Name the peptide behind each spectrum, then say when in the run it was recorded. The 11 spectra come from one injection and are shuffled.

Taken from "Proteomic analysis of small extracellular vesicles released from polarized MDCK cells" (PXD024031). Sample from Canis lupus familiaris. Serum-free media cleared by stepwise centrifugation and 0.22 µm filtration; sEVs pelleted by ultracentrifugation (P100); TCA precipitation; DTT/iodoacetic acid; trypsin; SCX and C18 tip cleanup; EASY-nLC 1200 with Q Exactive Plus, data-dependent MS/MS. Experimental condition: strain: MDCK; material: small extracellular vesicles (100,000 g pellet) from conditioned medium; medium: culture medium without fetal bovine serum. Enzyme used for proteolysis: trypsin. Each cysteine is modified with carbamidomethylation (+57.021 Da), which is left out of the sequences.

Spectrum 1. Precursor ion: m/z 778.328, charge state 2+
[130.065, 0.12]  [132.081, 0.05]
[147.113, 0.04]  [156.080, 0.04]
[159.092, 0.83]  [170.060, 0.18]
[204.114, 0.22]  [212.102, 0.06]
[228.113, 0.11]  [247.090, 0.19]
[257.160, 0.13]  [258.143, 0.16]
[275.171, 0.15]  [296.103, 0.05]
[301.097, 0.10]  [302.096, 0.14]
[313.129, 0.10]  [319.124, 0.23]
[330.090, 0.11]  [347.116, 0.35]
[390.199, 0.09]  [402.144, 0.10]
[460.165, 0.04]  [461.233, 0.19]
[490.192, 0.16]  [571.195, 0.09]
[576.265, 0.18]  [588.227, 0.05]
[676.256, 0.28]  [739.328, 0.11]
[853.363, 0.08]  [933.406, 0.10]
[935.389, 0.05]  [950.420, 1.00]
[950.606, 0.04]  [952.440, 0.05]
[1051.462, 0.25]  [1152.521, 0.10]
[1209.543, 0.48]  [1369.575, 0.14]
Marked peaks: y_1 (147.11), Imm-W (159.09), internal-PN (212.10), y_2-H2O (257.16), y_2-NH3 (258.14), y_2 (275.17), internal-DAD (302.10), a_2 (319.12), b_2 (347.12), y_3 (390.20), y_4 (461.23), internal-PNYD (490.19), y_5 (576.27), b_5-H2O (588.23), internal-PNYDAD (676.26), y_6 (739.33), y_7 (853.36), y_8-NH3 (933.41), y_8 (950.42), y_9 (1051.46), y_10 (1152.52), y_11 (1209.54), y_12 (1369.58)
Rank 1: WCGTTPNYDADQK (prob. 99%)
Recorded at 32.0 min

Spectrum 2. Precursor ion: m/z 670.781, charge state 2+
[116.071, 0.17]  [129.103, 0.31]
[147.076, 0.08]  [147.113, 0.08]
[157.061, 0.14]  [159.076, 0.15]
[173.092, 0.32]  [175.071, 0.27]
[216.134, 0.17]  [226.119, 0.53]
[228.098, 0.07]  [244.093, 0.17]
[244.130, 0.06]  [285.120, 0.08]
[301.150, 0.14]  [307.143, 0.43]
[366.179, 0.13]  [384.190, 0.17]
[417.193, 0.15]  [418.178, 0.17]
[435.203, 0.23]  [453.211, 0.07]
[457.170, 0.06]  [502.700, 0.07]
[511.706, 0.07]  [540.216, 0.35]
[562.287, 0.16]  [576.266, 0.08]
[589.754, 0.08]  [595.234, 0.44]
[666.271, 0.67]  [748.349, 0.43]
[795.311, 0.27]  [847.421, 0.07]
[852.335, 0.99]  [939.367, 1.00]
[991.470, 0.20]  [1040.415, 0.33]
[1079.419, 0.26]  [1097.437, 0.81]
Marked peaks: y_1-H2O (129.10), y_1 (147.11), internal-GT (159.08), a_3 (216.13), b_3-H2O (226.12), b_3 (244.13), b_4 (301.15), y_2 (307.14), b_5-H2O (384.19), y_3-H2O (417.19), y_3-NH3 (418.18), y_3 (435.20), y_9-H2O(2+) (511.71), y_10-H2O(2+) (540.22), y_11-H2O(2+) (589.75), y_4 (595.23), y_5 (666.27), y_6 (795.31), y_7 (852.34), y_8 (939.37), y_9 (1040.42), y_10-H2O (1079.42), y_10 (1097.44)
Rank 1: GSVGTSGEACQCK (prob. 99%)
Recorded at 9.5 min

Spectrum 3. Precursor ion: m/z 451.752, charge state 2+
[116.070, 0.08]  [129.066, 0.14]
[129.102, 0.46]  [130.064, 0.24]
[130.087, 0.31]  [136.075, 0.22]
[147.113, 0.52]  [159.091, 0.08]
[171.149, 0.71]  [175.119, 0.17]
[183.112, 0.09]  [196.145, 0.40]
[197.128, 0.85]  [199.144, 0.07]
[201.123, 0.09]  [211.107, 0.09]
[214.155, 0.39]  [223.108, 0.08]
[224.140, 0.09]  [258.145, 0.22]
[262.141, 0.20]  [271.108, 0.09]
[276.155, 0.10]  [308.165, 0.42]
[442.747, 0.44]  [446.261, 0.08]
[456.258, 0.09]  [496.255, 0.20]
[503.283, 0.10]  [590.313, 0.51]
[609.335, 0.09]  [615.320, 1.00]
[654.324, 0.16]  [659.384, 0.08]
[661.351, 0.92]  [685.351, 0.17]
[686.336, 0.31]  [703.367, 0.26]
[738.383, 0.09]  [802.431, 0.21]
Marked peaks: y_1-H2O (129.10), y_1-NH3 (130.09), y_1 (147.11), a_2 (214.16), b_2-H2O (224.14), y_2-H2O (258.15), y_2 (276.16), p-H2O(2+) (442.75), b_5-H2O (496.26), y_4 (503.28), y_5 (590.31), b_6-H2O (609.34), y_6 (661.35), b_7-H2O (738.38)
Rank 1: QIASNLEK (prob. 99%)
Recorded at 15.5 min

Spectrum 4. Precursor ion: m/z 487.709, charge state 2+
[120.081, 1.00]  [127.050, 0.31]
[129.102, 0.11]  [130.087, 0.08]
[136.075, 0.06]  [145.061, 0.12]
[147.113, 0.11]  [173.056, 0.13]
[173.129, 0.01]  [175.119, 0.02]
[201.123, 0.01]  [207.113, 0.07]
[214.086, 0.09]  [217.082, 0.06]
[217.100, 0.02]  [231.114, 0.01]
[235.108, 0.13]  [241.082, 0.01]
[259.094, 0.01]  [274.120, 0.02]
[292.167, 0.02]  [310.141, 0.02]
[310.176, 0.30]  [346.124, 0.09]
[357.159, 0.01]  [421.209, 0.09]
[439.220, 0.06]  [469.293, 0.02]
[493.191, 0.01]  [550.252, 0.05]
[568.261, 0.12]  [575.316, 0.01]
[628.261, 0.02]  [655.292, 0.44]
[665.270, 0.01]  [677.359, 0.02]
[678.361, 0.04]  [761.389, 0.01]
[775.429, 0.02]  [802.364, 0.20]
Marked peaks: Imm-F (120.08), y_1-H2O (129.10), y_1-NH3 (130.09), Imm-Y (136.08), a_2 (145.06), y_1 (147.11), b_2 (173.06), internal-FS-CO (207.11), internal-SE (217.08), internal-FS (235.11), internal-EE-H2O (241.08), internal-EE (259.09), y_2-H2O (292.17), y_2 (310.18), internal-SEE (346.12), y_3-H2O (421.21), y_3 (439.22), internal-FSEE (493.19), y_4-H2O (550.25), y_4 (568.26), y_5 (655.29), y_6 (802.36)
Rank 1: GDFSEEYK (prob. 99%)
Recorded at 24.6 min

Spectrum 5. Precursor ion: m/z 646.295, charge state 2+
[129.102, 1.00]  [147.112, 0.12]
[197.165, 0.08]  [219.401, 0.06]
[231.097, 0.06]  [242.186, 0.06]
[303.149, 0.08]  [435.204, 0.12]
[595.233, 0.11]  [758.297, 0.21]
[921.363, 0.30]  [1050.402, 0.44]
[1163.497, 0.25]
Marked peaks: y_1-H2O (129.10), y_1 (147.11), b_2 (242.19), y_3 (435.20), y_4 (595.23), y_5 (758.30), y_6 (921.36), y_7 (1050.40), y_8 (1163.50)
Rank 1: KLEYYCCQK (prob. 99%)
Recorded at 18.6 min

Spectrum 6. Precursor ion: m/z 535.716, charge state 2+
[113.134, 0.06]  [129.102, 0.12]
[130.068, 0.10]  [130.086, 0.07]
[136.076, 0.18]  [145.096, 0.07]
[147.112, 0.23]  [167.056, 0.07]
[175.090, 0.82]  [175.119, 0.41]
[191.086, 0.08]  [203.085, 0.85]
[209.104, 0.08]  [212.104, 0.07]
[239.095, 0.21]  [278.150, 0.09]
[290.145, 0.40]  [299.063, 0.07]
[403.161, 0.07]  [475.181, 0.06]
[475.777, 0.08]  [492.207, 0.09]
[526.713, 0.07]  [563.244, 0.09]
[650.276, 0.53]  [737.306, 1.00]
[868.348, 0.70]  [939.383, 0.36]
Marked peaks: a_2 (175.09), y_1 (175.12), b_2 (203.09), y_2 (290.15), y_4-NH3 (475.18), y_4 (492.21), p-H2O(2+) (526.71), y_5 (563.24), y_6 (650.28), y_7 (737.31), y_8 (868.35), y_9 (939.38)
Rank 1: MAMSSASDDR (prob. 99%)
Recorded at 14.1 min

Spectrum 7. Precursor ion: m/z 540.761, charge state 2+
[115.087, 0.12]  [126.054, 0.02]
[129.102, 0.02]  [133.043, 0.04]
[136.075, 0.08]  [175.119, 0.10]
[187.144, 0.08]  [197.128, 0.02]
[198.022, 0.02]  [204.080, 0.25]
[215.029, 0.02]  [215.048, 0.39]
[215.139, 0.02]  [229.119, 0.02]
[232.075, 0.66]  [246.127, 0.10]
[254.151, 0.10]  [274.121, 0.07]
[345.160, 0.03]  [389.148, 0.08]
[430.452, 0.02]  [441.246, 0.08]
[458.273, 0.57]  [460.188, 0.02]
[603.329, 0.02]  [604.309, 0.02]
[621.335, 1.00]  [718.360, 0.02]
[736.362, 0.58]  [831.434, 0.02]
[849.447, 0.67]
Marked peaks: Imm-C(cam) (133.04), Imm-Y (136.08), y_1 (175.12), internal-PV (197.13), a_2 (204.08), internal-LD (229.12), b_2 (232.08), internal-CL-CO (246.13), internal-CL (274.12), b_3 (345.16), internal-CLD (389.15), y_4-NH3 (441.25), y_4 (458.27), b_4 (460.19), y_5-H2O (603.33), y_5-NH3 (604.31), y_5 (621.34), y_6 (736.36), y_7-H2O (831.43), y_7 (849.45)
Rank 1: ACLDYPVSR (prob. 99%)
Recorded at 32.1 min

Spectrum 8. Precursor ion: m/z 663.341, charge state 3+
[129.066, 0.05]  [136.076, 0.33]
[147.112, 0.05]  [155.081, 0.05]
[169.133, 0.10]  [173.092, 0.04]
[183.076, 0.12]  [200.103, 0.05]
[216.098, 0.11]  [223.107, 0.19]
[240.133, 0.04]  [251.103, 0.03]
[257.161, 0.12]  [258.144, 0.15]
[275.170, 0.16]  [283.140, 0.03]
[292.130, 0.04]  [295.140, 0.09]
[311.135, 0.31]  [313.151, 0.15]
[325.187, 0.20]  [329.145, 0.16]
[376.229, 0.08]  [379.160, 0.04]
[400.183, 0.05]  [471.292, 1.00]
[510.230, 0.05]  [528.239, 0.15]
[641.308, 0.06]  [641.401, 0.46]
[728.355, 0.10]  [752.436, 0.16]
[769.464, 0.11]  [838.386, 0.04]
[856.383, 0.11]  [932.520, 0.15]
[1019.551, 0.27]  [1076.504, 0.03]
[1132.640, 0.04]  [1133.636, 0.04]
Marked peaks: Imm-Y (136.08), y_1 (147.11), a_2 (173.09), b_2-H2O (183.08), internal-AQ (200.10), internal-SQ (216.10), internal-SY-CO (223.11), internal-SY (251.10), y_2-H2O (257.16), y_2-NH3 (258.14), y_2 (275.17), internal-YQ (292.13), internal-QPS-H2O (295.14), b_3-H2O (311.14), internal-QPS (313.15), internal-PVQ (325.19), b_3 (329.15), internal-SYQ (379.16), internal-PSQS (400.18), y_4 (471.29), internal-PSQSQ (528.24), y_6 (641.40), y_7-NH3 (752.44), y_7 (769.46), b_8 (856.38), y_8 (932.52), y_9 (1019.55), y_10 (1132.64), y_10 isotope (1133.64)
Rank 1: EAQPSQSQISYQGLPVQK (prob. 99%)
Recorded at 45.1 min

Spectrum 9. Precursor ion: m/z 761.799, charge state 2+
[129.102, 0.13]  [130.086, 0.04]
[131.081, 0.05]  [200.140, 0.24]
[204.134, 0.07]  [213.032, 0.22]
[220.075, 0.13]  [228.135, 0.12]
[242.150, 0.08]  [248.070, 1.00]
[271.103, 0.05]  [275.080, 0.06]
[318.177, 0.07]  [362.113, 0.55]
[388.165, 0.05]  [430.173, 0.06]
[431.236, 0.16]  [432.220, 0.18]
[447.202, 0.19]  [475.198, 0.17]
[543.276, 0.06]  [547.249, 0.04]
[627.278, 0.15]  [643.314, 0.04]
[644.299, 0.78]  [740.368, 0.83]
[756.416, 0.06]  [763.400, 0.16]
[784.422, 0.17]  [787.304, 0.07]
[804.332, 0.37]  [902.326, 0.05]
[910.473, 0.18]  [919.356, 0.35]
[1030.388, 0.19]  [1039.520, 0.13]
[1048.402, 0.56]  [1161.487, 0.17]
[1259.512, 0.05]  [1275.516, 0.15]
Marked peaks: y_1-H2O (129.10), y_1-NH3 (130.09), internal-NI-CO (200.14), y_2 (204.13), a_2 (220.08), internal-NI (228.14), b_2 (248.07), internal-CN (275.08), y_3 (318.18), b_3 (362.11), internal-CNI (388.17), y_4 (432.22), a_4 (447.20), b_4 (475.20), y_5 (547.25), y_6-NH3 (627.28), y_6 (644.30), y_7-NH3 (787.30), y_7 (804.33), y_8-NH3 (902.33), y_8 (919.36), y_9-H2O (1030.39), y_9 (1048.40), y_10 (1161.49), y_11 (1275.52)
Rank 1: SCNIEDCPDNNGK (prob. 99%)
Recorded at 15.4 min

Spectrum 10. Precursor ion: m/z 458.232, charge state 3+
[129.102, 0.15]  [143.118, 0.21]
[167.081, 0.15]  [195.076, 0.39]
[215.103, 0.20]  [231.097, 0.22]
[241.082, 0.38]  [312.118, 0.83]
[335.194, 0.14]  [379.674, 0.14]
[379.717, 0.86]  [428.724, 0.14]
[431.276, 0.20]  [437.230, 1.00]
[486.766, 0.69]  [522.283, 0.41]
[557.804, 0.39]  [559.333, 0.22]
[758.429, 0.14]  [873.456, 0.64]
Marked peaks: internal-VD (215.10), a_2 (231.10), b_2-H2O (241.08), b_3-H2O (312.12), y_6(2+) (379.72), y_7-NH3(2+) (428.72), y_3 (431.28), y_7(2+) (437.23), y_8(2+) (486.77), y_9(2+) (522.28), y_10(2+) (557.80), y_4 (559.33), y_6 (758.43), y_7 (873.46)
Rank 1: EEAAVDAQQQKR (prob. 99%)
Recorded at 8.8 min

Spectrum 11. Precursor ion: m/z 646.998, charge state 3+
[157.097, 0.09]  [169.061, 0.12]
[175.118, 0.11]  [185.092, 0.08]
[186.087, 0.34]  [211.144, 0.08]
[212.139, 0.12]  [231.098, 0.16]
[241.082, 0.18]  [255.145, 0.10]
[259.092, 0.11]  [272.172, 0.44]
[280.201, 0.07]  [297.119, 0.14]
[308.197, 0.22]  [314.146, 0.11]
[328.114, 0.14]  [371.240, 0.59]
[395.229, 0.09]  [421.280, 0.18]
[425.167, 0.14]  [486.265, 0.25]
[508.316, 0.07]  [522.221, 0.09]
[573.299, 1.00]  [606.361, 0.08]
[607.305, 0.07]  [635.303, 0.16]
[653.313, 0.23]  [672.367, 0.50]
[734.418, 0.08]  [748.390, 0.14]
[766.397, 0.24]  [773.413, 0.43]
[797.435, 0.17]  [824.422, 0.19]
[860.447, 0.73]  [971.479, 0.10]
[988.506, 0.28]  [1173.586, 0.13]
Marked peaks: internal-SP-CO (157.10), y_1 (175.12), internal-SP (185.09), internal-GQ (186.09), internal-PL (211.14), a_2 (231.10), b_2-H2O (241.08), y_2-NH3 (255.15), b_2 (259.09), y_2 (272.17), internal-PPL (308.20), internal-GQQ (314.15), b_3-H2O (328.11), y_3 (371.24), internal-SPPL (395.23), internal-PPLI (421.28), b_4-H2O (425.17), y_4 (486.27), b_5-H2O (522.22), y_5 (573.30), internal-PPLIGQ (606.36), b_6-H2O (635.30), b_6 (653.31), y_6 (672.37), b_7-H2O (748.39), b_7 (766.40), y_7 (773.41), y_15(2+) (797.44), y_8 (860.45), y_9-NH3 (971.48), y_9 (988.51), y_11 (1173.59)
Rank 1: EESPPLIGQQSTVSDVPR (prob. 99%)
Recorded at 49.7 min